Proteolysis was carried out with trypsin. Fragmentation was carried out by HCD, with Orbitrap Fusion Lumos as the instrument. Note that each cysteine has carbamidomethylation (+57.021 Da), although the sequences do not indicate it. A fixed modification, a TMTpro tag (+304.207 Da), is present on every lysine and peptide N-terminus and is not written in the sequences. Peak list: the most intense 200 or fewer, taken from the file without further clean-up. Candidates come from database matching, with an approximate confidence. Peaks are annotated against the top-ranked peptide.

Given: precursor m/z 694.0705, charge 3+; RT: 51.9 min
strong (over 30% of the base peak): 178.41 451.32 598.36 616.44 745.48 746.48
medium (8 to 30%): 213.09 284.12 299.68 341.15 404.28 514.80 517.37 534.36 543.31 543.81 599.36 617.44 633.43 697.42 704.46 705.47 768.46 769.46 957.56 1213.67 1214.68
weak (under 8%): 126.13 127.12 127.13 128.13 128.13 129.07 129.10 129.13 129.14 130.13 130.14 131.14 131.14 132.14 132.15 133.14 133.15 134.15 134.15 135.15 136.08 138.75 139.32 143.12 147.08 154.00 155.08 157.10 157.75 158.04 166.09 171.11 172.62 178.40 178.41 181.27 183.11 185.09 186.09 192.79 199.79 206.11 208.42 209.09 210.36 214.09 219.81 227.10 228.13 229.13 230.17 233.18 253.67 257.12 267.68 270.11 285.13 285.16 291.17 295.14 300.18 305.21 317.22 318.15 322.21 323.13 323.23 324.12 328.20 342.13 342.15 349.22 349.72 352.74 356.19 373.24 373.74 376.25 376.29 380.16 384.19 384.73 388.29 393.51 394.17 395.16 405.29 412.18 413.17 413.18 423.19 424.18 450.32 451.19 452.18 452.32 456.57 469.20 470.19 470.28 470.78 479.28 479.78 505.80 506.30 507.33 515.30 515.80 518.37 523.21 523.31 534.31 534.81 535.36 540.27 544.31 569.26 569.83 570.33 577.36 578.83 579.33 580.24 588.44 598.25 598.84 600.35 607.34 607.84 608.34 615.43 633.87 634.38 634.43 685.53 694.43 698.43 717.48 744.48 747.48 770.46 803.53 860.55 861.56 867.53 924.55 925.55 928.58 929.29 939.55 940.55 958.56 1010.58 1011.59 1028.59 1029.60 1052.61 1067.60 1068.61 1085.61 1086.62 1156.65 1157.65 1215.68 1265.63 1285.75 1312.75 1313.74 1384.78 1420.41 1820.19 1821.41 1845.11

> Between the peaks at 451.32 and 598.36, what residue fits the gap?
Observed difference: 147.04. Matching residue: methionine (M) with oxidation. Residue mass: 147.04.

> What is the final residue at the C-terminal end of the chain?
That is lysine (K).

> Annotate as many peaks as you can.
y(1) (451.32), y(2) (598.36), y(2)^2 (299.68), y(3) (697.42), y(3)^2 (349.22), y(4) (768.46), y(4)^2 (384.73), y(5) (867.53), y(6) (924.55), y(8) (1052.61), b(1) (404.28), b(2) (517.37), b(3) (616.44), b(4) (745.48), b(6) (957.56), b(7) (1028.59), b(8) (1085.61), b(9) (1156.65), b(10) (1213.67), b(11) (1312.75), y(2)-CH4SO (534.36), y(2)-CH4SO^2 (267.68), y(2)-NH3^2 (291.17), y(3)-CH4SO (633.43), y(3)-CH4SO^2 (317.22), y(4)-CH4SO (704.46), y(4)-CH4SO^2 (352.74), y(5)-CH4SO (803.53), y(6)-CH4SO (860.55), b(6)-H2O (939.55), b(7)-H2O (1010.58), b(8)-H2O (1067.60), a(1) (376.29), a(3) (588.44), a(4) (717.48), internal AG (129.07), internal GV-CO (129.10), internal VA-CO (143.12), internal GV (157.10), internal VA (171.11), internal PD-CO (185.09), internal GAG (186.09), internal EP-H2O (209.09), internal PD (213.09), internal EP (227.10), internal AGV (228.13), internal AGAG (257.12), internal PDA (284.12), internal GAGV (285.16), internal AVM(ox) (318.15), internal EPD-H2O (324.12), internal PDAG (341.15), internal EPD (342.13), internal PDAGA (412.18), internal EPDA (413.17), internal PDAGAG (469.20), whole tag (305.21), reporter ion (126.13), reporter ion (127.12), reporter ion (127.13), reporter ion (128.13), reporter ion (128.13), reporter ion (129.13), reporter ion (129.14), reporter ion (130.13), reporter ion (130.14), reporter ion (131.14), reporter ion (131.14), reporter ion (132.14), reporter ion (132.15), reporter ion (133.14), reporter ion (133.15), reporter ion (134.15), reporter ion (134.15), reporter ion (135.15), internal PD+i (214.09), internal PDA+i (285.13), y(2)^2+i (300.18), internal PDAG+i (342.15), y(3)^2+i (349.72), b(1)+i (405.29), internal PDAGA+i (413.18), y(1)+i (452.32), b(2)+i (518.37), y(2)-CH4SO+i (535.36), y(2)+i (599.36), b(3)+i (617.44), y(3)-CH4SO+i (634.43), y(3)+i (698.43), y(4)-CH4SO+i (705.47), b(4)+i (746.48), b(4)+2i (747.48), y(4)+i (769.46), y(4)+2i (770.46), y(6)-CH4SO+i (861.56), y(6)+i (925.55), b(6)-H2O+i (940.55), b(6)+i (958.56), b(7)-H2O+i (1011.59), b(7)+i (1029.60), b(8)-H2O+i (1068.61), b(8)+i (1086.62), b(9)+i (1157.65), b(10)+i (1214.68), b(10)+2i (1215.68), b(11)+i (1313.74)

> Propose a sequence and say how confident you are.
VLVEPDAGAGVAVM(ox)K
ID confidence: 0.99

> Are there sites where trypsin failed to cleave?
The peptide contains none.